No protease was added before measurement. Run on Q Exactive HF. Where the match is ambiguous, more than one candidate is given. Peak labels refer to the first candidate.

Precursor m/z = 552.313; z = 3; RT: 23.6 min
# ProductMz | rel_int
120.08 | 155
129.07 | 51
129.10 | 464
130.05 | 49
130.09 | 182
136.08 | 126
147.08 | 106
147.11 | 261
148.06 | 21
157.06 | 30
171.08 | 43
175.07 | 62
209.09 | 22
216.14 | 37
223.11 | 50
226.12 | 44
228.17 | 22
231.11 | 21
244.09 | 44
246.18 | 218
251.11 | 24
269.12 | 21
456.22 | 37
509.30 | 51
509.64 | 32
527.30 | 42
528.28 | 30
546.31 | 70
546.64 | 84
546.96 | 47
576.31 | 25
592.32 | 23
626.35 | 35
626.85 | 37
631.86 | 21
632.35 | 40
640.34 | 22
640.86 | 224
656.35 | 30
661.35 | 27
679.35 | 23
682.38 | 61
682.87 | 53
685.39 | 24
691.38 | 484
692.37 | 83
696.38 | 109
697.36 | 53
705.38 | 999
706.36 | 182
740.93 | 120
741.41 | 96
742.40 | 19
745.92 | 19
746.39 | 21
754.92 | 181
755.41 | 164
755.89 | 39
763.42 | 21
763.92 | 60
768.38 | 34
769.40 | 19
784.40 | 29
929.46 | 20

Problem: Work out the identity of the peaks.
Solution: y1-H2O 129.10; y1-NH3 130.09; y1 147.11; y2-H2O 228.17; y2 246.18; b2-NH3 269.12; y12+++ 509.30; y12+++ isotope 509.64; b8++ 527.30; b4 528.28; precursor-H2O+++ 546.31; precursor-NH3+++ 546.64; precursor-NH3+++ isotope 546.96; b10-H2O++ 631.86; b10-NH3++ 632.35; b10++ 640.86; y11++ 685.39; b11-H2O++ 696.38; b11++ 705.38; b12-H2O++ 745.92; b12-NH3++ 746.39; b12++ 754.92; b12++ isotope 755.41; b6 784.40

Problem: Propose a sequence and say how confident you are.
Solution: ERELQQIRINEVK, 0.99